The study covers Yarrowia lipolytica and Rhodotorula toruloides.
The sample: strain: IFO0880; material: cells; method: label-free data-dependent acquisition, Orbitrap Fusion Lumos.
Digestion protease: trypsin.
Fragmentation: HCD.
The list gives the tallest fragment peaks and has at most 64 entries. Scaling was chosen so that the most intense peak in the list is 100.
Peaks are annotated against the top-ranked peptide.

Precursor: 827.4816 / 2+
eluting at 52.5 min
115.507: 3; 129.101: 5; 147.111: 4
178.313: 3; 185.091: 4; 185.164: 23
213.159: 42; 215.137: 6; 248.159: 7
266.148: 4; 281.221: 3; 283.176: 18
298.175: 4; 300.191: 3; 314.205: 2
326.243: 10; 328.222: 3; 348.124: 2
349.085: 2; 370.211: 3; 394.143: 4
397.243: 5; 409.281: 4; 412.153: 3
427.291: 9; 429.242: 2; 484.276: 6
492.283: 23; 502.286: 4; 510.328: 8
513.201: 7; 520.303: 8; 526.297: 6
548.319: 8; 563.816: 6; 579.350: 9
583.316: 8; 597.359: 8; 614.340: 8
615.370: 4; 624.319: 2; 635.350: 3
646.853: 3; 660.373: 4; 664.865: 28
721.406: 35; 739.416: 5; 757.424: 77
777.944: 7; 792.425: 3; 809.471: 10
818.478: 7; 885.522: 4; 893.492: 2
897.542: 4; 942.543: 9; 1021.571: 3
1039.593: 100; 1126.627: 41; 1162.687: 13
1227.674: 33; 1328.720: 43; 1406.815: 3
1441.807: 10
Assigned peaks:
y1: 147.111
y2: 248.159
y4: 492.283
y6: 660.373
y7: 757.424
y8: 885.522
y9: 942.543
y10: 1039.593
y10(2+): 520.303
y11: 1126.627
y11(2+): 563.816
y12: 1227.674
y12(2+): 614.340
y13: 1328.720
y13(2+): 664.865
y14: 1441.807
y14(2+): 721.406
y15(2+): 777.944
b2: 213.159
b3: 326.243
b4: 427.291
b6: 615.370
b9: 897.542
b12: 1162.687
b14: 1406.815
y1-H2O: 129.101
y7-H2O: 739.416
y10-H2O: 1021.571
b4-H2O: 409.281
b5-H2O: 510.328
b6-H2O: 597.359
a2: 185.164
precursor-H2O(2+): 818.478
internal SP: 185.091
internal IT: 215.137
internal PPA: 266.148
internal PGK: 283.176
internal LIT: 328.222
internal SPGK: 370.211
internal PGKPPA: 548.319
Best hit: VLITTSPGKPPAPFTK - 99%
Modified residues: none; Neutral mass: 1652.949 Da